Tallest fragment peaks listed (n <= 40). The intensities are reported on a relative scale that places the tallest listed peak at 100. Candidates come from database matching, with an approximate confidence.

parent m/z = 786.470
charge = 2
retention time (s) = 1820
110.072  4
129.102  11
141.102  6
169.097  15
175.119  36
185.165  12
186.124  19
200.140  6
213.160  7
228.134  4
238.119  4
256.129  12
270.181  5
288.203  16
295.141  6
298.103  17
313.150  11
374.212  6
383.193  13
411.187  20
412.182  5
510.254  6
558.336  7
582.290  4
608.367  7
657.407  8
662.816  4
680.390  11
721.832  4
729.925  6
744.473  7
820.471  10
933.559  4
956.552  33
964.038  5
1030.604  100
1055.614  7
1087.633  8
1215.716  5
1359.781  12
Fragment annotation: 175.119 y1 | 374.212 y3 | 558.336 y5 | 657.407 y6 | 820.471 y7 | 933.559 y8 | 1030.604 y9 | 1215.716 y10 | 608.367 y10++ | 1359.781 y12 | 680.390 y12++ | 729.925 y13++ | 213.160 b2 | 270.181 b3 | 185.165 a2
Assignment: IVGSK[+57.0215]PLYVALAQR (likely, 75%) / something else (long shot, 25%)

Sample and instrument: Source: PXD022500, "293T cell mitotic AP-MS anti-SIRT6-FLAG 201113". Source species: Homo sapiens. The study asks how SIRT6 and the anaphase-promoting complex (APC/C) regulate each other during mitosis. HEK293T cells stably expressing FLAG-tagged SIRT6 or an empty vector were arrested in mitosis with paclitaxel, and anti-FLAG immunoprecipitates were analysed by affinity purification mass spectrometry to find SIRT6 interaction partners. The sample: strain: HEK293T; material: cells; treatment: paclitaxel (mitotic arrest); time: mitosis; medium: DMEM with 10% fetal bovine serum; extract: anti-FLAG immunoprecipitation, in-gel digest. Proteins were cut into peptides with trypsin. The spectra come from Q Exactive HF, and fragmentation was by HCD.